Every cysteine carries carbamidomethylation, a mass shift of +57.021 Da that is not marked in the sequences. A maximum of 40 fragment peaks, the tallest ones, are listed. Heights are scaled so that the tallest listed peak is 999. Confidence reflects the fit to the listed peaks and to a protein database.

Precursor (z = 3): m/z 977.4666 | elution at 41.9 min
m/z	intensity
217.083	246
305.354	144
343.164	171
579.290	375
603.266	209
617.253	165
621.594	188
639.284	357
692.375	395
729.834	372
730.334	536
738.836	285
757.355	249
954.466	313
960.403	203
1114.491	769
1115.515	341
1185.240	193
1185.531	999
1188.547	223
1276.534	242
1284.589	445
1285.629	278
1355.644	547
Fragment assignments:
y(5): 579.29
y(6): 692.38
y(8): 954.47
y(9): 1114.49
y(10): 1185.53
y(11): 1284.59
y(12): 1355.64
b(2): 217.08
b(11)^2: 603.27
b(12): 1276.53
b(14)^2: 738.84
b(14)-H2O^2: 729.83
b(14)-NH3^2: 730.33
Leading candidate: SETGESKEEIDAVTVAVACFDIGEFAR
Estimated confidence: fairly high
Close rivals: nothing close
Modified residues: only the fixed ones | Mass error: +4.4 ppm | Share of listed intensity explained: 70% | Backbone bonds with an ion: 11 of 26 | Observed mass: 2929.378 Da

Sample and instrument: Biotin labelling (50 µM); streptavidin bead enrichment; SP3 tryptic digestion; nanoLC on HSS-T3 C18 with a 40-min gradient; Orbitrap Exploris 480 positive-mode DDA Top10; label-free quantification in MaxQuant; three technical replicates. The sample: organism: Plasmodium falciparum; strain: NF54; extract: streptavidin pull-down of biotinylated proteins; method: nanoLC-MS/MS Orbitrap Exploris 480 DDA positive mode. Protein digestion was performed with trypsin. The fragmentation method was HCD.